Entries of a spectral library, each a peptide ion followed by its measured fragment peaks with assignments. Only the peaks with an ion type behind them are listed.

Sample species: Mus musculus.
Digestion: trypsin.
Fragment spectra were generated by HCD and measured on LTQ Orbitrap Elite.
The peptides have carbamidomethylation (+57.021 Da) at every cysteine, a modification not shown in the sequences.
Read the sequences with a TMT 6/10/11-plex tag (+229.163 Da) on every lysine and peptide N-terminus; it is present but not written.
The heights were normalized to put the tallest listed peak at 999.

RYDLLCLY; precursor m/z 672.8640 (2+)
> 133.04;413 = immonium C(cam)
> 136.08;388 = immonium Y
> 182.08;242 = y1
> 230.17;996 = whole tag
> 295.17;106 = y2
> 386.27;110 = b1
> 389.22;557 = b4²⁺
> 445.77;397 = b5²⁺
> 525.79;396 = b6²⁺
> 647.34;823 = b3-NH3
> 664.36;999 = b3
> 760.42;601 = b4-NH3
> 777.44;392 = b4
> 862.54;281 = a5
> 873.51;250 = b5-NH3
> 890.53;332 = b5
> 1022.57;291 = a6
> 1050.57;92 = b6
Est. probability: 0.99

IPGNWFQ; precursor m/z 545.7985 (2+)
> 120.08;817 = immonium F
> 147.08;501 = y1
> 155.08;58 = int. PG
> 159.09;662 = immonium W
> 230.17;655 = whole tag
> 269.12;218 = int. PGN
> 277.12;34 = y2-NH3
> 294.14;126 = y2
> 315.26;357 = a1
> 343.25;999 = b1
> 440.31;27 = b2
> 455.20;39 = int. PGNW
> 497.33;105 = b3
> 583.38;186 = a4
> 611.37;724 = b4
> 769.46;242 = a5
> 797.46;164 = b5
Est. probability: 0.95